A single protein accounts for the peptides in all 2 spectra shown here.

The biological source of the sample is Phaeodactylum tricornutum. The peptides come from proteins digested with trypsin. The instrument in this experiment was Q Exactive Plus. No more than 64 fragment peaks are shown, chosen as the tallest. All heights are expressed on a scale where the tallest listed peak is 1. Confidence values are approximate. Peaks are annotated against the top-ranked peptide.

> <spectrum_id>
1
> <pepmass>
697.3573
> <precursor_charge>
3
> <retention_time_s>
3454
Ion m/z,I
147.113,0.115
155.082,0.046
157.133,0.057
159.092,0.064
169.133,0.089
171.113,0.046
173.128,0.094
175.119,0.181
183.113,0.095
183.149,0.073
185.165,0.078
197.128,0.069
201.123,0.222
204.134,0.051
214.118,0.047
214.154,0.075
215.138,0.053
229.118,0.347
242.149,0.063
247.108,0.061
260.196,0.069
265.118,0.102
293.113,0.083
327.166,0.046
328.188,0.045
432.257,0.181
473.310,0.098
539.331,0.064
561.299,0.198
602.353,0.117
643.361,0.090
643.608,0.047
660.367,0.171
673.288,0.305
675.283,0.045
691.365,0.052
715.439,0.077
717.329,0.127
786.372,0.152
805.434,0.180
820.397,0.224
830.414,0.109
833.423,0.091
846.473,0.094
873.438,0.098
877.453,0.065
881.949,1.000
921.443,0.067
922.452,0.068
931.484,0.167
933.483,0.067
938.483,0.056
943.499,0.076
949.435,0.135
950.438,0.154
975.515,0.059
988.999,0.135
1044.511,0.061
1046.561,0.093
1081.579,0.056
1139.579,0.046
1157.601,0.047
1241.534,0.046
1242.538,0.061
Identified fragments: 175.119 -> y1 +R; 432.257 -> y4 +GLS; 561.299 -> y5 +E; 660.367 -> y6 +V; 820.397 -> y7 +C(+57.02); 933.483 -> y8 +L; 1046.561 -> y9 +L; 833.423 -> y14++; 881.949 -> y15++ +P; 931.484 -> y16++ +V; 988.999 -> y17++ +D; 229.118 -> b2 +ID; 328.188 -> b3 +V; 1044.511 -> b9; 1157.601 -> b10 +L; 873.438 -> y15-NH3++; 1139.579 -> b10-H2O; 201.123 -> a2; 691.365 -> prec-H2O+++; 169.133 -> int VP-CO; 171.113 -> int GL; 197.128 -> int VP; 717.329 -> int PANRYD
Ranked matches:
- IDVPANRYDLLC(+57.02)VEGLSR: 0.90
Likely also present: TREGNDLYYEMIEGGVIK (3+), giving 147.113 -> y1; 260.196 -> y2; 473.310 -> y5; 602.353 -> y6; 673.288 -> b6; 715.439 -> y7; 786.372 -> b7; 846.473 -> y8; 949.435 -> b8; 975.515 -> y9

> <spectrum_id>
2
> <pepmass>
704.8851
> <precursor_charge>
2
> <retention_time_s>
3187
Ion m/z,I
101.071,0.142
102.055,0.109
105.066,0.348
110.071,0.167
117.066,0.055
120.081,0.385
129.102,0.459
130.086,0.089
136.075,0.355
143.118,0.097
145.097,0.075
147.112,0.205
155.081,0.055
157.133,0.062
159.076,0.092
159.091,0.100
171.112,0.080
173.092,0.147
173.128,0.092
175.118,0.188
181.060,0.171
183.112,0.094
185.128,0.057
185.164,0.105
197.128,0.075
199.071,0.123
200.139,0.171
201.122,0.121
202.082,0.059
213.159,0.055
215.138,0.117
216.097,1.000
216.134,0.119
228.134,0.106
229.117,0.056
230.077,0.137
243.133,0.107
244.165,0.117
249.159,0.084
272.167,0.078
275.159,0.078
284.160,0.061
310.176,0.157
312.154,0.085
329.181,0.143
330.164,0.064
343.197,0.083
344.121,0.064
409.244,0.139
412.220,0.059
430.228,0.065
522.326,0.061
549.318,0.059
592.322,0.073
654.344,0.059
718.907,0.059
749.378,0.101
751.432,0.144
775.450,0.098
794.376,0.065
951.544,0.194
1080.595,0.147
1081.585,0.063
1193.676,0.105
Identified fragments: 147.112 -> y1 +K; 310.176 -> y2 +Y; 409.244 -> y3 +V; 522.326 -> y4 +I; 751.432 -> y7 +SAA; 951.544 -> y9 +SL; 1080.595 -> y10 +E; 1193.676 -> y11 +L; 216.097 -> b2 +SQ; 329.181 -> b3 +L; 129.102 -> y1-H2O; 130.086 -> y1-NH3; 199.071 -> b2-NH3; 312.154 -> b3-NH3; 1081.585 -> b11-H2O; 330.164 -> int LES; 343.197 -> int LSAA; 101.071 -> Q immonium; 102.055 -> E immonium; 136.075 -> Y immonium
Ranked matches:
- SQLESLSAAIVYK: 0.99

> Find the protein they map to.
phenylalanine--tRNA ligase (PHATRDRAFT_27709, B7G0G3).

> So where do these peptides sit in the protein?
SQLESLSAAIVYK (56-68), IDVPANRYDLLCVEGLSR (69-86).

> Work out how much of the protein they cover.
covered=31; length=640 residues; coverage=5%